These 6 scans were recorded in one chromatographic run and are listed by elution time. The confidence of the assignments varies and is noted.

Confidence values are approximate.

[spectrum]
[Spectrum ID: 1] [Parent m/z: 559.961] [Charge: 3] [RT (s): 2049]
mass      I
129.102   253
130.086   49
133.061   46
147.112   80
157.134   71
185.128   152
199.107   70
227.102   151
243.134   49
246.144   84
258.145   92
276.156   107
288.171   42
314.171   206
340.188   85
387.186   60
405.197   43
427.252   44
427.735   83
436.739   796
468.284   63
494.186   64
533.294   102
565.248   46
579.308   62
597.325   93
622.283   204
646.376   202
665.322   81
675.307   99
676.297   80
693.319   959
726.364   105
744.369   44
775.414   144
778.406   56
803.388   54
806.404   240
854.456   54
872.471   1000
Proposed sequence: unknown

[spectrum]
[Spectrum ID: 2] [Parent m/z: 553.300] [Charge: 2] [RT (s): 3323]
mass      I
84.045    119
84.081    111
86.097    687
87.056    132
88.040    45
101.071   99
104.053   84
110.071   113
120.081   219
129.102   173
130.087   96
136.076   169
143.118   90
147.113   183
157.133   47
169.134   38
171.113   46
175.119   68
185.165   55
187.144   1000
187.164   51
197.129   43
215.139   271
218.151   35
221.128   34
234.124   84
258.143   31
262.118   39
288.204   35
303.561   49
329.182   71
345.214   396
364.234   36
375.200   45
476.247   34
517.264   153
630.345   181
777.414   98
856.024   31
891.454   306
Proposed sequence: TLNFLGDPTK (prob. 0.99)
PTMs: none
Bonds covered: 6 of 9
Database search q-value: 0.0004
Protein match: Carboxylic ester hydrolase (BREH1, F6RL89)
Protein's organism: Bos taurus
Peak identities: 84.081 is imm K-NH3, 86.097 is imm L/I, 87.056 is imm N, 88.040 is imm D, 120.081 is imm F, 129.102 is y1-H2O+, 130.087 is y1-NH3+, 143.118 is int(LG-CO), 147.113 is y1+, 171.113 is int(LG), 187.144 is a2+, 197.129 is b2-H2O+, 215.139 is b2+, 234.124 is int(NF-CO), 262.118 is int(NF), 329.182 is b3+, 345.214 is y3+, 375.200 is int(LNF), 476.247 is b4+, 517.264 is y5+, 630.345 is y6+, 777.414 is y7+, 891.454 is y8+

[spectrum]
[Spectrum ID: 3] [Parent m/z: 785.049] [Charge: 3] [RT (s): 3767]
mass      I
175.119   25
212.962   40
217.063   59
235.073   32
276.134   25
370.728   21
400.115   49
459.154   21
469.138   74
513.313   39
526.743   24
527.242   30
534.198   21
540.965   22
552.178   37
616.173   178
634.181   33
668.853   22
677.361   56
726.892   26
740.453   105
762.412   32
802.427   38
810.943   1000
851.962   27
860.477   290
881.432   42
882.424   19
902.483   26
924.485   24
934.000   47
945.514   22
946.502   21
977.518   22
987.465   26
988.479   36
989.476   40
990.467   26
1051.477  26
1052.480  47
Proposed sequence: TC(triox)FSM(ox)VPAVQQELDARPQLR (prob. 0.85); else none of these (prob. 0.15)
PTMs: trioxidation on C2 and oxidation on M5
Bonds covered: 10 of 19
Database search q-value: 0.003
Protein match: Isochorismatase domain-containing protein 2 (ISOC2, Q32KX0)
Protein's organism: Bos taurus
Peak identities: 175.119 is y1+, 217.063 is int(SM(ox)-H2O), 235.073 is int(SM(ox)), 370.728 is y6++, 400.115 is b3+, 469.138 is b4-H2O+, 513.313 is y4+, 616.173 is b5-H2O+, 634.181 is b5+, 668.853 is y11-NH3++, 677.361 is y11++, 726.892 is y12++, 740.453 is y6+, 762.412 is y13++, 802.427 is y14-NH3++, 810.943 is y14++, 851.962 is y15-NH3++, 860.477 is y15++, 934.000 is y16++, 945.514 is y17-CH4SO++, 977.518 is y17++

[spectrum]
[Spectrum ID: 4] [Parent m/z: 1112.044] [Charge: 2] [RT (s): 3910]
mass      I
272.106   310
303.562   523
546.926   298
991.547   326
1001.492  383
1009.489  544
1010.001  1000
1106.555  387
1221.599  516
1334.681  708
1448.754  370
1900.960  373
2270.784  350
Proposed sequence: GFPC(pam)QGNILDDNTTSINLTK with an M+1 precursor (prob. 0.90)
PTMs: propionamide on C4
Bonds covered: 5 of 19
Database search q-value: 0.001
Protein match: Glycine N-acyltransferase-like protein (GLYATL3, E1BI09)
Protein's organism: Bos taurus
Peak identities: 272.106 is int(PC(pam)), 991.547 is y9+, 1001.492 is b9+, 1009.489 is y18++, 1106.555 is y10+, 1221.599 is y11+, 1334.681 is y12+

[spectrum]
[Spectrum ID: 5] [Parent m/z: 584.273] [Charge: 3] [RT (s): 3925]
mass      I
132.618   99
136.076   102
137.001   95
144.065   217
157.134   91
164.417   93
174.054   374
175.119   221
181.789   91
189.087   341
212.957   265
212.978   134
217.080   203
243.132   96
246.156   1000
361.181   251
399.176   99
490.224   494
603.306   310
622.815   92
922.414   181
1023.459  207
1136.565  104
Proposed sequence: DTFNHLTTW(diox)LEDAR (prob. 0.85); else none of these (prob. 0.15)
PTMs: dioxidation on W9
Bonds covered: 9 of 13
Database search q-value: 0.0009
Peak identities: 175.119 is y1+, 189.087 is a2+, 217.080 is b2+, 243.132 is int(LE), 246.156 is y2+, 361.181 is y3+, 399.176 is int(FNH), 490.224 is y4+, 603.306 is y5+, 922.414 is y7+, 1023.459 is y8+, 1136.565 is y9+

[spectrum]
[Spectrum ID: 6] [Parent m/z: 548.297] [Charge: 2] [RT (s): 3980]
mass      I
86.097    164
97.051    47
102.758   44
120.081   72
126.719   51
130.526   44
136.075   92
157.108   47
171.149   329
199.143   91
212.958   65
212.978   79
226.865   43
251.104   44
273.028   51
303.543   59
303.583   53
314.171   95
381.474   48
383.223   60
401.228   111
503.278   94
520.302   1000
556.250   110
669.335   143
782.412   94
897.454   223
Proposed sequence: VVDLLYW(diox)R (prob. 0.85); else none of these (prob. 0.15)
PTMs: dioxidation on W7
Bonds covered: 4 of 7
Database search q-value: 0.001
Protein match: Reticulon (RTN4, F1N405)
Protein's organism: Bos taurus
Peak identities: 86.097 is imm L/I, 136.075 is imm Y, 157.108 is y1-H2O+, 171.149 is a2+, 199.143 is b2+, 314.171 is b3+, 556.250 is y3+, 669.335 is y4+, 782.412 is y5+, 897.454 is y6+

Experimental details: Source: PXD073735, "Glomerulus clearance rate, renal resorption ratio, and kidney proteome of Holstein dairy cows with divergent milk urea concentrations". Taxon: Bos taurus. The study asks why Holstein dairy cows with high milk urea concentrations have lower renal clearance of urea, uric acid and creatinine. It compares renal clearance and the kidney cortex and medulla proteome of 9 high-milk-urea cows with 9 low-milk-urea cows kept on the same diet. Cleaved with trypsin. Spectrometer: Q Exactive HF.